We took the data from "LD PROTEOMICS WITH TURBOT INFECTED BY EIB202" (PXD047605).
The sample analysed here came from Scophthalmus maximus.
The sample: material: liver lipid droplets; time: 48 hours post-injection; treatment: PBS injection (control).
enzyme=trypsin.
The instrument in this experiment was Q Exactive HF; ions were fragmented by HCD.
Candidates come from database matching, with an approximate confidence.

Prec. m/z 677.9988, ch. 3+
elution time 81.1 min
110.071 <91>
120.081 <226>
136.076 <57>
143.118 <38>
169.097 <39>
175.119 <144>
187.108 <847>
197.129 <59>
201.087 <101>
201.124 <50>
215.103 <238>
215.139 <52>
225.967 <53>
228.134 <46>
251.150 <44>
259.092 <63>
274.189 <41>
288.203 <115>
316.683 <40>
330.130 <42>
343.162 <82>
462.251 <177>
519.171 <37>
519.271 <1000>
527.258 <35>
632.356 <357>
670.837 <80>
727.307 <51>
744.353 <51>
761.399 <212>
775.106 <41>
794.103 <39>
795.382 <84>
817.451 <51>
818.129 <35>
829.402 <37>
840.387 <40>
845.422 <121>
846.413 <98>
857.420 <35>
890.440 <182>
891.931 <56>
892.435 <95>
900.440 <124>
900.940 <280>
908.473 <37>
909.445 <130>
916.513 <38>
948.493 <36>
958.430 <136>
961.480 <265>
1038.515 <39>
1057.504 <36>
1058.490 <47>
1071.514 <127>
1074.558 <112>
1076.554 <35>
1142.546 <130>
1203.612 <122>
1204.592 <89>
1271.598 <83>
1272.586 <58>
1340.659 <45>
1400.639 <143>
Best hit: DVQTTFHEIAEEIGGMVR
Est. probability: 0.99
Theoretical neutral mass: 2030.9731 Da | Explained intensity: 78% | Bonds covered: 13 of 17 | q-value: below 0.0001
Fragment assignments: 519.271 (y5), 187.108 (a2), 632.356 (y6), 900.940 (y16-NH3(2+)), 961.480 (y9), 215.103 (b2), 120.081 (immonium F), 761.399 (y7), 890.440 (y8), 462.251 (y4), 175.119 (y1), 1400.639 (b12), 958.430 (b8), 909.445 (y16(2+)), 1142.546 (b10), 1071.514 (b9), 900.440 (y16-H2O(2+)), 1203.612 (y11), 845.422 (y15(2+)), 1074.558 (y10), 201.087 (int. AE), 110.071 (immonium H), 1271.598 (b11), 343.162 (b3), 670.837 (y12(2+)), 259.092 (int. EE), 228.134 (int. VQ), 1340.659 (y12), 330.130 (int. AEE), 274.189 (y2), 316.683 (y6(2+)), 527.258 (b9-H2O(2+))